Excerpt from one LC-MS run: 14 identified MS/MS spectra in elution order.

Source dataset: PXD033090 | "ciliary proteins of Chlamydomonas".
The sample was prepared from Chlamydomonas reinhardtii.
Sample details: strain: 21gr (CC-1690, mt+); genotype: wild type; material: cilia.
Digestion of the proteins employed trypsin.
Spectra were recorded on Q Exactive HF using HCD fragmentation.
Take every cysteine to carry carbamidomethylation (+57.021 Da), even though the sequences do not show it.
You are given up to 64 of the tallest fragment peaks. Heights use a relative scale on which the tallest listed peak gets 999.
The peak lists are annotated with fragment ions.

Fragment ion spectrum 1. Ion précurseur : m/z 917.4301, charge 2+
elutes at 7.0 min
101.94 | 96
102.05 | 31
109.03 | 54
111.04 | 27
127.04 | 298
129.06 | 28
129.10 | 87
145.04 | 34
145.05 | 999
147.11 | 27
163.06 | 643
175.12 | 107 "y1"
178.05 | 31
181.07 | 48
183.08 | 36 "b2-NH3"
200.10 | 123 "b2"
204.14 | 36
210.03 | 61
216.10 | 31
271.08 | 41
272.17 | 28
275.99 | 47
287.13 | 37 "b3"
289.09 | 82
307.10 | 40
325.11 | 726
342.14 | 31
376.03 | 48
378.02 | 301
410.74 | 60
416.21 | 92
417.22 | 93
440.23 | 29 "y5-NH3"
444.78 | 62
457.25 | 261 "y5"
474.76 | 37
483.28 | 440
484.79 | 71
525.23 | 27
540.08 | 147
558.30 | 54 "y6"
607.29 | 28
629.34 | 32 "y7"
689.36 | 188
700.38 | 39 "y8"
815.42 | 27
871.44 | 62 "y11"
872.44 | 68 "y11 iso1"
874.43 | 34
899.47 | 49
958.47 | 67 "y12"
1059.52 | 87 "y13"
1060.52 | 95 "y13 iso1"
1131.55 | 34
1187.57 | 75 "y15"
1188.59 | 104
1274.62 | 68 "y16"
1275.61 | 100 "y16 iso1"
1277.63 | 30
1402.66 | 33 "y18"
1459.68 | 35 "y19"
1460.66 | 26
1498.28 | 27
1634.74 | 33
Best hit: AQSSGGASGATSGGGAATPGGAR isolated at M+1 [very strong, 99%]
Explained intensity: 20%
Measured neutral mass: 1832.846 Da (M+1 peak)

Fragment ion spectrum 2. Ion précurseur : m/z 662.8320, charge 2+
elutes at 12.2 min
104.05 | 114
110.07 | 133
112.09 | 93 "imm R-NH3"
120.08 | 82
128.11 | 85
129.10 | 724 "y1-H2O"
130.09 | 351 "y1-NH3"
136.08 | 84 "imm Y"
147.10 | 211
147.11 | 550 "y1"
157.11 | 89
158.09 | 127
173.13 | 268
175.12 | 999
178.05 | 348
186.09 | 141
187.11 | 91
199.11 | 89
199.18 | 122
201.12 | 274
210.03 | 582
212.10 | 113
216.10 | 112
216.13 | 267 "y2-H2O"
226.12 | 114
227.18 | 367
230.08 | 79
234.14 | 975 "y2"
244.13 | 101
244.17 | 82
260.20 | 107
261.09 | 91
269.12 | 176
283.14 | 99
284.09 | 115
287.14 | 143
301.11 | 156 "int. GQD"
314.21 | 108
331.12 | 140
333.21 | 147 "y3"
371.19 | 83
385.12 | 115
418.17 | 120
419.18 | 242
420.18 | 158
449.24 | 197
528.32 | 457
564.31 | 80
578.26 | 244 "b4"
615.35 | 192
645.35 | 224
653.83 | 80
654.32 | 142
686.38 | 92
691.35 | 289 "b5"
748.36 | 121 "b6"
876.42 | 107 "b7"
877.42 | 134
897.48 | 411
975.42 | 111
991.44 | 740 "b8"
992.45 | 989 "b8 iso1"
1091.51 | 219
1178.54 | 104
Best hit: RYEEIGQDVSK isolated at M+1 [very strong, 99%]
Explained intensity: 40%
Measured neutral mass: 1323.649 Da (M+1 peak)

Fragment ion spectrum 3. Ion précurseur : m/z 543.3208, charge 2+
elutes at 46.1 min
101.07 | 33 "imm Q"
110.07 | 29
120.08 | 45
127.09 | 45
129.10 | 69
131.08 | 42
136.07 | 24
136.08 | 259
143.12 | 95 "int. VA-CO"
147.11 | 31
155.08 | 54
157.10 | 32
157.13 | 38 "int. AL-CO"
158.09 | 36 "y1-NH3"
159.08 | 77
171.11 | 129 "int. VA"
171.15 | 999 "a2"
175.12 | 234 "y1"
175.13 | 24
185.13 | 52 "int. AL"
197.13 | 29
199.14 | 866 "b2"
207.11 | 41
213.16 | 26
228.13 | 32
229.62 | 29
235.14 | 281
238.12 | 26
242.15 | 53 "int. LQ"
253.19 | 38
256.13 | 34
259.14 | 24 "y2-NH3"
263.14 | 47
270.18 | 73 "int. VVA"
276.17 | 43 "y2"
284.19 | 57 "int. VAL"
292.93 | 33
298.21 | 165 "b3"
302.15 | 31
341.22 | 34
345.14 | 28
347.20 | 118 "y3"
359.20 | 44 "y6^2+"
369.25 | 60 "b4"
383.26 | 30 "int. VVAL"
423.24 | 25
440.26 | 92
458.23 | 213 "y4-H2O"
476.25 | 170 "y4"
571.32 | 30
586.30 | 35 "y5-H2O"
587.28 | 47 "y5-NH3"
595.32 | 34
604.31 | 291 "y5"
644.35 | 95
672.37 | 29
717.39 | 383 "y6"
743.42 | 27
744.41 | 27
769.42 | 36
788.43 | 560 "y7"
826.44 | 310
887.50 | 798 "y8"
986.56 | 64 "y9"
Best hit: VVVALQEATR [very strong, 99%]
Explained intensity: 73%
Measured neutral mass: 1084.627 Da

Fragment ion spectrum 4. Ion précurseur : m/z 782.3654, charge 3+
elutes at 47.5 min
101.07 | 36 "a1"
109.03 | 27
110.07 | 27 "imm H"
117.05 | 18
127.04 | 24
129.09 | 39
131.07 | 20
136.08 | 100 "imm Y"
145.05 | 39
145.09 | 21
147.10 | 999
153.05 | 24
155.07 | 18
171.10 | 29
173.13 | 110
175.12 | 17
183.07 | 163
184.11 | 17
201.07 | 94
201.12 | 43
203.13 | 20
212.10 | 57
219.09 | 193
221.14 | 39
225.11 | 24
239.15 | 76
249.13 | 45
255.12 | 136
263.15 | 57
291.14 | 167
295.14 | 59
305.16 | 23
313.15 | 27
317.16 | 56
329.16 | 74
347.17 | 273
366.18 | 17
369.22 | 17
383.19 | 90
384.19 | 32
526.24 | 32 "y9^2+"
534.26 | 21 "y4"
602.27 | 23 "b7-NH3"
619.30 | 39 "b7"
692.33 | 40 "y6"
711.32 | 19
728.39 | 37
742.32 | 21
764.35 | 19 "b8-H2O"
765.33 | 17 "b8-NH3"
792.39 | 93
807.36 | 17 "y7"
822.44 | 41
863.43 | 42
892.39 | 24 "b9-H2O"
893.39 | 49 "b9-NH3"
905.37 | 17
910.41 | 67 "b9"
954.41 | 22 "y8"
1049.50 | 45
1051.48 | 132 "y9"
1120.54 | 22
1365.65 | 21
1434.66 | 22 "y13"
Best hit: QAHGGPAYQPNTAPFDGTSHYK isolated at M+1 [strong, 90%]
Explained intensity: 16%
Measured neutral mass: 2344.074 Da (M+1 peak)

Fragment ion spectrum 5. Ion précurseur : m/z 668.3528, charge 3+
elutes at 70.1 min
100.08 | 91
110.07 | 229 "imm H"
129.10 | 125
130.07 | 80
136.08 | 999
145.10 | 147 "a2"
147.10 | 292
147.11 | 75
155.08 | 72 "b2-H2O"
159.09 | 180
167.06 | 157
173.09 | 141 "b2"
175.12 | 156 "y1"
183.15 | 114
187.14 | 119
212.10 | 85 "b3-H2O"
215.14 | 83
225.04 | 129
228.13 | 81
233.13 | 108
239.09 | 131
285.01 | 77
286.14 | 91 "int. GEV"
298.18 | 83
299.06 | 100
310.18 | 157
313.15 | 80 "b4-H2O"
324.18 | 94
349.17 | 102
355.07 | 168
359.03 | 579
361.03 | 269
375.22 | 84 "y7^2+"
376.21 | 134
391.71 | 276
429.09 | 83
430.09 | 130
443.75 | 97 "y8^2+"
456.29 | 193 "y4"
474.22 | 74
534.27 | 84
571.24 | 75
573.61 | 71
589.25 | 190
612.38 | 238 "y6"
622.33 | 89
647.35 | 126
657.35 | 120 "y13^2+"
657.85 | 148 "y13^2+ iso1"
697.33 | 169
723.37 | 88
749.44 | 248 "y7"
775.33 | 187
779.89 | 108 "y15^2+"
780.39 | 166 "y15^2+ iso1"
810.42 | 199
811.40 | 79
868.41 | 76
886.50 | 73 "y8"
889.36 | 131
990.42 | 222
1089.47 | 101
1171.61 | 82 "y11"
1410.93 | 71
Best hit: ATGTLNMAAGEVHHGVPLAR isolated at M+1 [strong, 90%]
Explained intensity: 27%
Measured neutral mass: 2002.037 Da (M+1 peak)

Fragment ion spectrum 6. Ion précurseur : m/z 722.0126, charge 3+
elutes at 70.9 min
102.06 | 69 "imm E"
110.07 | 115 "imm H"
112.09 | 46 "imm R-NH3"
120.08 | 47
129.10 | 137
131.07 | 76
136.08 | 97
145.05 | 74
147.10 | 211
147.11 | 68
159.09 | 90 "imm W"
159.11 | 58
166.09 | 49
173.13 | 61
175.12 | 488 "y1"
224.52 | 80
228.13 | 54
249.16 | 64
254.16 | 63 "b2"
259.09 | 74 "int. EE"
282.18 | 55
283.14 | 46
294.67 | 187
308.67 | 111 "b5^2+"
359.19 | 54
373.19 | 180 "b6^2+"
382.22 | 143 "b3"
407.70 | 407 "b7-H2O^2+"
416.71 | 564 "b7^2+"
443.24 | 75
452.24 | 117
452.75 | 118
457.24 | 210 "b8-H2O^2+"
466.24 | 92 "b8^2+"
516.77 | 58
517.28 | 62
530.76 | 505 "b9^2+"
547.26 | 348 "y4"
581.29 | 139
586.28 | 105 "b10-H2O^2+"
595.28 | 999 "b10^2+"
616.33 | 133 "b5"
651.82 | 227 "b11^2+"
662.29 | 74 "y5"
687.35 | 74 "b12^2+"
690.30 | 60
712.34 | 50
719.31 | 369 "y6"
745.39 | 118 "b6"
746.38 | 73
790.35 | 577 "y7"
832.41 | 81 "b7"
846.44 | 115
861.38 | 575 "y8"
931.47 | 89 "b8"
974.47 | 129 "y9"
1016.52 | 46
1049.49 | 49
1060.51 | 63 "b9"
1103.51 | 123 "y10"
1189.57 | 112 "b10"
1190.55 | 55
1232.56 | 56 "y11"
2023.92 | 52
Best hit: RPQPHESVEELAAGDAWDR isolated at M+1 [very strong, 99%]
Explained intensity: 75%
Measured neutral mass: 2163.016 Da (M+1 peak)

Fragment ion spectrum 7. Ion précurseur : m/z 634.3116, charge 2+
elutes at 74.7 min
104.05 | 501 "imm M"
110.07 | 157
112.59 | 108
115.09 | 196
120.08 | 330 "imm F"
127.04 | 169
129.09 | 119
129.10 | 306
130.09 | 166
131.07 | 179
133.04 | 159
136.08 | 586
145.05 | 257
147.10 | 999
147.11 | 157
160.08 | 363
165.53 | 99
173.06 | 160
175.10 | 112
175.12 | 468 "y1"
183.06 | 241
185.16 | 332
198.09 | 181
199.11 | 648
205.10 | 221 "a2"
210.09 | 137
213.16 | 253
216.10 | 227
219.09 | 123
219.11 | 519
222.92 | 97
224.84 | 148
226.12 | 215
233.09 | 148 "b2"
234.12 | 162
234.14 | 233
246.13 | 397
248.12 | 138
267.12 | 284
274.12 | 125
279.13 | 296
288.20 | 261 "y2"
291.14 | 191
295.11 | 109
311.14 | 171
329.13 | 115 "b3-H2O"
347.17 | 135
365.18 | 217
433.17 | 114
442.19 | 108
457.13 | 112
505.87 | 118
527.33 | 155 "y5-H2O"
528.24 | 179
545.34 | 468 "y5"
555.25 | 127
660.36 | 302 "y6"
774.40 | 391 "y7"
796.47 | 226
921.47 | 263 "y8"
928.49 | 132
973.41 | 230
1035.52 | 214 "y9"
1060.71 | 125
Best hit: MTNFNN(+0.98)GSLLR [very strong, 99%]
Explained intensity: 25%
Measured neutral mass: 1266.609 Da

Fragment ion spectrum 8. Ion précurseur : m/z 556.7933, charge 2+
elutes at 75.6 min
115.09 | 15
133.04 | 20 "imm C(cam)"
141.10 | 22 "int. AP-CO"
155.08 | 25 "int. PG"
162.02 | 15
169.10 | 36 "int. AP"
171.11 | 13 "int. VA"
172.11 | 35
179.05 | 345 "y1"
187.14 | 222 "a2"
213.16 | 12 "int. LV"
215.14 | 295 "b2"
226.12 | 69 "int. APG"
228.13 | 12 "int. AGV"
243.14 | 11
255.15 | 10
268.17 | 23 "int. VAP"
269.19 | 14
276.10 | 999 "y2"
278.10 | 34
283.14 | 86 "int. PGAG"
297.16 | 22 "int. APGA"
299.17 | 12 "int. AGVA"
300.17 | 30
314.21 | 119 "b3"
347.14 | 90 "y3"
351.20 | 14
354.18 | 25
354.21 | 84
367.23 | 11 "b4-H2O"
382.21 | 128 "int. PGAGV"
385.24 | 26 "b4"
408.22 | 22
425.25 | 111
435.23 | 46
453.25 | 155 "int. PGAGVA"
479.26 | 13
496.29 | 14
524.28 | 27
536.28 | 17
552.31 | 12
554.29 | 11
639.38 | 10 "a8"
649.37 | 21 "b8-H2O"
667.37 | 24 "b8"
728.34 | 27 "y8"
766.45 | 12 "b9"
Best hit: TLVAPGAGVAPC [very strong, 99%]
Explained intensity: 84%
Measured neutral mass: 1111.572 Da

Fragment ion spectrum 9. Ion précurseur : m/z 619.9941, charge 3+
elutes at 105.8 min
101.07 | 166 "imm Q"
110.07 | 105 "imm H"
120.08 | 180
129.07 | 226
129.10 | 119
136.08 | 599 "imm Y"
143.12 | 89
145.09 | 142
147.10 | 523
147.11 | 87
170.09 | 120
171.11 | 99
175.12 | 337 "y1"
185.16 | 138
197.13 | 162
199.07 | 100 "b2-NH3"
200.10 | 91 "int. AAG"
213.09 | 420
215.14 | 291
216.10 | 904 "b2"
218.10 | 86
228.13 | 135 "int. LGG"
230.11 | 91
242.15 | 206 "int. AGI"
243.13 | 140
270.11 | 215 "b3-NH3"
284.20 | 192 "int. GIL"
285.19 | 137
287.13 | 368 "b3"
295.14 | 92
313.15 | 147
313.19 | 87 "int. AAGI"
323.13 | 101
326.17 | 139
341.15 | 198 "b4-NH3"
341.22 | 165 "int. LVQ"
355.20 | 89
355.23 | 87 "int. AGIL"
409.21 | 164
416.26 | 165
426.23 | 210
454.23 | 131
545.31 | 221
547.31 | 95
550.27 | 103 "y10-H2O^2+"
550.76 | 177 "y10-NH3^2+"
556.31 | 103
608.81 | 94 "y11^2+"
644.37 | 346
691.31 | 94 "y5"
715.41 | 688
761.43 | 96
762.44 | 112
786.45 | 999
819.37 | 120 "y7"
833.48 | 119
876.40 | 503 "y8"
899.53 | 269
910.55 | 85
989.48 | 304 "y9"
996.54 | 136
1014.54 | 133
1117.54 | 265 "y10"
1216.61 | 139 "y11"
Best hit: TNAAGILVQLGGAHESYR isolated at M+1 [very strong, 99%]
Explained intensity: 43%
Measured neutral mass: 1856.960 Da (M+1 peak)

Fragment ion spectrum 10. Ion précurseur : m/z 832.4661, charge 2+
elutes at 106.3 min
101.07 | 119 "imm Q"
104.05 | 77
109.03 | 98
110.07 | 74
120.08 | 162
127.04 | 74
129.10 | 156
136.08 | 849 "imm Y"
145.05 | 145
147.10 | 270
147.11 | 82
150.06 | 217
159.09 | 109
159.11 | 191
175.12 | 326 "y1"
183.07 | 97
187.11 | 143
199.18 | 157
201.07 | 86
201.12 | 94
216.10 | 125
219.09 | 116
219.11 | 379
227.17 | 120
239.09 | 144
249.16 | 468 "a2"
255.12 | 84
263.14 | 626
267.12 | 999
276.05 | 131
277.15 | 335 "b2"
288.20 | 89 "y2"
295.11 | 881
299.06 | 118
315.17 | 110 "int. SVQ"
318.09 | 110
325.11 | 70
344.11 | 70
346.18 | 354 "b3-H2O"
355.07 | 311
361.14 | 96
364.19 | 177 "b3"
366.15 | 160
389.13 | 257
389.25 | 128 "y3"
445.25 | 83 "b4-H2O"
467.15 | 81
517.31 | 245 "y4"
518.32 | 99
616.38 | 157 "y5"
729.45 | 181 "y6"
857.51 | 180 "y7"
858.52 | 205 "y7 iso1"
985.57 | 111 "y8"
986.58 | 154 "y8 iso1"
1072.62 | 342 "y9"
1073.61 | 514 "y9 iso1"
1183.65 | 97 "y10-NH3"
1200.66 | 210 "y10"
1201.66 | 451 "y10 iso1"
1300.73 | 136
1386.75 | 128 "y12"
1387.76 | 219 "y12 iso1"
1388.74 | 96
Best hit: LYSVQSQQLVQTLR isolated at M+1 [very strong, 98%]
Explained intensity: 46%
Measured neutral mass: 1662.918 Da (M+1 peak)

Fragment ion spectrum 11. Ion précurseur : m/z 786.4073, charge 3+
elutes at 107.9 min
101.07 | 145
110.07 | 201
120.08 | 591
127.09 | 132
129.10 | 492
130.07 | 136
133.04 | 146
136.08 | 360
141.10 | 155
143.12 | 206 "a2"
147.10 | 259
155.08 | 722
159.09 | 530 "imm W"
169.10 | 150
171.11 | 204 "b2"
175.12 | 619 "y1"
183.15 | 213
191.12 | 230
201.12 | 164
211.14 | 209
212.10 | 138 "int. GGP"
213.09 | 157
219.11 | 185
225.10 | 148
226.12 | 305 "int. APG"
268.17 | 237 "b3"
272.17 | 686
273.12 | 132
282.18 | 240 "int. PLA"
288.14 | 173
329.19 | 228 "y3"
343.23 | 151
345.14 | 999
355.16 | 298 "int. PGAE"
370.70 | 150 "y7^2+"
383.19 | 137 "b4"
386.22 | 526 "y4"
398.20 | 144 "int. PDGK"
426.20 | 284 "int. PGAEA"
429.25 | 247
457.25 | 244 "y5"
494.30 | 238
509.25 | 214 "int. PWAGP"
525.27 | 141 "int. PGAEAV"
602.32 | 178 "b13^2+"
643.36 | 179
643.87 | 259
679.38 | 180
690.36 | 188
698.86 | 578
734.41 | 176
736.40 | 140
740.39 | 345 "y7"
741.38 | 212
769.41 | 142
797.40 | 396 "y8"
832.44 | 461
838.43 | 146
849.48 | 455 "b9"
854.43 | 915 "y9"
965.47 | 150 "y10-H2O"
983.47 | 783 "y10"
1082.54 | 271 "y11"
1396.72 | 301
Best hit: LGPDGKPLAPGAEAVEGGPWAGPGR isolated at M+1 [very strong, 99%]
Explained intensity: 45%
Measured neutral mass: 2356.200 Da (M+1 peak)

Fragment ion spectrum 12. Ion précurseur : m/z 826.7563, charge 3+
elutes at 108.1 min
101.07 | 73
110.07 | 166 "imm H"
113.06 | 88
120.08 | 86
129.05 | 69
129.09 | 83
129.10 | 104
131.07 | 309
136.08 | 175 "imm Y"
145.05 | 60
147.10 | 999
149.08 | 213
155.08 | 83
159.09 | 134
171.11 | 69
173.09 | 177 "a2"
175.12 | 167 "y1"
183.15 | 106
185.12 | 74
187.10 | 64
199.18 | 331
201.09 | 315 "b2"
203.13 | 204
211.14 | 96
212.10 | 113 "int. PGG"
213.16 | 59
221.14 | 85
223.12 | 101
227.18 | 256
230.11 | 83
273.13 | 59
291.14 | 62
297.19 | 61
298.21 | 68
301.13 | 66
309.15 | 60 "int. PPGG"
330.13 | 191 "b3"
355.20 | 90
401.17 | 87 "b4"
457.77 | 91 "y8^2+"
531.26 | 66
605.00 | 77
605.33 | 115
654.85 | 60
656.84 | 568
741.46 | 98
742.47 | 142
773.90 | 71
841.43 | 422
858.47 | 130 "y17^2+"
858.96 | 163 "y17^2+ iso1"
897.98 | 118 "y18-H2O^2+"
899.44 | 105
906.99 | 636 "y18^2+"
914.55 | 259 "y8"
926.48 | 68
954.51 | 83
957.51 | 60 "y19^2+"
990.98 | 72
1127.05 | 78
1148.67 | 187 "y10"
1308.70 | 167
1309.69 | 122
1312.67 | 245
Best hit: AEEAYTPPGGSPATPHPPVYVALR isolated at M+1 [strong, 90%]
Explained intensity: 31%
Measured neutral mass: 2477.247 Da (M+1 peak)

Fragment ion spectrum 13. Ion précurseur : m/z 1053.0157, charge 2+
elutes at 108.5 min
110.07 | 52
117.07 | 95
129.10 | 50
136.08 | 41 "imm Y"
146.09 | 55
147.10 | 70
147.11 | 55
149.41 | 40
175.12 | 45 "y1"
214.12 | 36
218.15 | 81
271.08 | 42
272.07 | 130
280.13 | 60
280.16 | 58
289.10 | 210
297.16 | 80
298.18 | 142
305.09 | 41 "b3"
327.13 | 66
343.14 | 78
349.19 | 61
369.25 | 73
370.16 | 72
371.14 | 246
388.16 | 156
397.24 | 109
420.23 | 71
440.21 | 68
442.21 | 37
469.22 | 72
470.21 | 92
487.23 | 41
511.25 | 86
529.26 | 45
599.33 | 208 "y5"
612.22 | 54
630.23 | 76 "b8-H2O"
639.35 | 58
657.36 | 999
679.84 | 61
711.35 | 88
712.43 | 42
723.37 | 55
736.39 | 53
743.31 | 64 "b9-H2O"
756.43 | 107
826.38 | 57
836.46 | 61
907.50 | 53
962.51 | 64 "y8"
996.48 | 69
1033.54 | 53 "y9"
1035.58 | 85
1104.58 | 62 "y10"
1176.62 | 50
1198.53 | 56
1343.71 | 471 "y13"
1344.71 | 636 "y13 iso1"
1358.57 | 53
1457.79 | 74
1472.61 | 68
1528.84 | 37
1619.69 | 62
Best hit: SCGAGGSALPAAAASYLPQAQR isolated at M+1 [strong, 90%]
Explained intensity: 27%
Measured neutral mass: 2104.017 Da (M+1 peak)

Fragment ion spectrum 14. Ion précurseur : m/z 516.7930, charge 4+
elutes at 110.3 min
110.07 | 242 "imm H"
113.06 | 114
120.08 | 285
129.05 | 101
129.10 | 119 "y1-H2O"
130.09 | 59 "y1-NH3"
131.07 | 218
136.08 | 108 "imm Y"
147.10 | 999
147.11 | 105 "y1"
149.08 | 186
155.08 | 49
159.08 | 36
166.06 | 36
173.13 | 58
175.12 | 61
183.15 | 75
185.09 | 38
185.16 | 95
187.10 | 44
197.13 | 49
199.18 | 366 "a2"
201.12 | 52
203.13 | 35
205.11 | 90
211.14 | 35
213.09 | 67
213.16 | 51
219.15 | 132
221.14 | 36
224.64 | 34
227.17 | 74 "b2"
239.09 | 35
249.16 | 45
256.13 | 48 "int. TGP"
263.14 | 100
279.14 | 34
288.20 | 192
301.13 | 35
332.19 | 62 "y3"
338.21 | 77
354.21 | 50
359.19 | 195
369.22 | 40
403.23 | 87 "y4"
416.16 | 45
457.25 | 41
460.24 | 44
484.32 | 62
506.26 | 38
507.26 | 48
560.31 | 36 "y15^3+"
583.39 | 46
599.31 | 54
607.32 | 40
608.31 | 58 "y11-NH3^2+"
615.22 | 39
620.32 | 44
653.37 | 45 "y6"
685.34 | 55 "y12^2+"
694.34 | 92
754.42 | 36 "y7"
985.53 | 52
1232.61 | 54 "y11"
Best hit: LITGPLVHYSDLTHLAGQK isolated at M+1 [strong, 90%]
Explained intensity: 26%
Measured neutral mass: 2063.143 Da (M+1 peak)